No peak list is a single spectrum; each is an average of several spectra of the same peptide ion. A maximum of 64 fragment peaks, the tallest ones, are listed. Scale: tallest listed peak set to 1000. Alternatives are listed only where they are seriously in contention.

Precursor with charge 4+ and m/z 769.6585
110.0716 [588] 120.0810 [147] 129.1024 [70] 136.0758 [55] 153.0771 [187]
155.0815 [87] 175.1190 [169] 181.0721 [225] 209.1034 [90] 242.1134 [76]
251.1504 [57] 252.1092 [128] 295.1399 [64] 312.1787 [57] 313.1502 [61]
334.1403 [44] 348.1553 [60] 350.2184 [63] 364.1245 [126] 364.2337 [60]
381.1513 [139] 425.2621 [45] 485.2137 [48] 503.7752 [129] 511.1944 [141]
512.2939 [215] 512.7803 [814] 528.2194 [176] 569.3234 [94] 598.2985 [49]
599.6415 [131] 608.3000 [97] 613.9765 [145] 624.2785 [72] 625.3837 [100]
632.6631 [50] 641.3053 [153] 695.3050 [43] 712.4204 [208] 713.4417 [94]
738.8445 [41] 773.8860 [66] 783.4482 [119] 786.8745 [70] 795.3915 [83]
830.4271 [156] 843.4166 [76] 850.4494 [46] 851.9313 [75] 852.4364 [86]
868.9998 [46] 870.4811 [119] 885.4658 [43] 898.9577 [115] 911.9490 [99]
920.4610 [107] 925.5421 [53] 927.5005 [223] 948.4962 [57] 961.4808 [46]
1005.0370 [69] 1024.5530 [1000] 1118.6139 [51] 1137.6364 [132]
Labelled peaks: y1+ (175.1190), y2+ (312.1787), y3+ (425.2621), y4+ (512.2939), y5+ (625.3837), y7+ (783.4482), y8+ (870.4811), y9+ (927.5005), y10+ (1024.5530), y10++ (512.7803), y11+ (1137.6364), y11++ (569.3234), y16++ (868.9998), y17++ (925.5421), y21++ (1118.6139), b1+ (181.0721), b2+ (252.1092), b3+ (381.1513), b4+ (528.2194), b5+ (641.3053), b13++ (738.8445), b14++ (795.3915), b15++ (851.9313), b16++ (920.4610), b16+++ (613.9765), y10-H2O++ (503.7752), b14-NH3++ (786.8745), b15-NH3++ (843.4166), b16-NH3++ (911.9490), b17-NH3++ (961.4808), a1+ (153.0771), int PG (155.0815), int PGS (242.1134), int IH (251.1504), int PGSA (313.1502), int AEF (348.1553), int VIH (350.2184), int IHL (364.2337), immonium H (110.0716), immonium F (120.0810), b15++ isotope (852.4364)
Candidate: [Carbamyl]-HAEFLAQDDGVIHLLHVLPGSASLSLHR
Confidence in the match: confident, 99%
Bonds covered: 22 of 27 | Residues whose order the peaks leave open: A6-Q7, D8-V11, A22-S23

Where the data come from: Biological source: Escherichia coli. MS/MS fragmentation: HCD.